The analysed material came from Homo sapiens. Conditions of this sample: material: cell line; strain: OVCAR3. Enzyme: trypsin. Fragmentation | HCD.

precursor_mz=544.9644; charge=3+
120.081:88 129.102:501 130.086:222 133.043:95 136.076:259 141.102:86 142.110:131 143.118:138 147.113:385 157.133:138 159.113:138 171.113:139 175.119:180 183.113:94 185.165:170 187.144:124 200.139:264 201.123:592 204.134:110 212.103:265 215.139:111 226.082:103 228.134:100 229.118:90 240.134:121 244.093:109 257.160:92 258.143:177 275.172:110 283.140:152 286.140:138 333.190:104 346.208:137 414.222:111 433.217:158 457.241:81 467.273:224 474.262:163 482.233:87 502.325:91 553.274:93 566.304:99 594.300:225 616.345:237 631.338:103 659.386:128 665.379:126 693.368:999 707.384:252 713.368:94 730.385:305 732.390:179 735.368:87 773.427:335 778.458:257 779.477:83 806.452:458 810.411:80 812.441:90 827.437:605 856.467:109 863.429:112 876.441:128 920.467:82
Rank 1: VPRNPELPNAAQAQK
Assignment confidence: 99%
Modified residues: none
Molecular formula: C70H117N23O22
Mass error: -1.8 ppm
Matched intensity: 50%
Source protein: SWI/SNF-related matrix-associated actin-dependent regulator of chromatin subfamily A member 5 (SMARCA5, O60264)
Species: Homo sapiens
Precursor neutral mass: 1631.871 Da
Residues whose order the peaks leave open: V1-N4, P5-E6
Peak labels:
m/z 129.102: y1-H2O
m/z 130.086: y1-NH3
m/z 147.113: y1
m/z 257.160: y2-H2O
m/z 258.143: y2-NH3
m/z 275.172: y2
m/z 283.140: PNA internal
m/z 346.208: y3
m/z 414.222: y8 2+
m/z 457.241: y4-NH3
m/z 467.273: b4
m/z 474.262: y4
m/z 482.233: PNAAQ internal
m/z 553.274: PNAAQA internal
m/z 594.300: PRNPE internal
m/z 616.345: y6
m/z 693.368: b6
m/z 707.384: PRNPEL internal
m/z 730.385: y7
m/z 778.458: a7
m/z 806.452: b7
m/z 810.411: y8-NH3
m/z 827.437: y8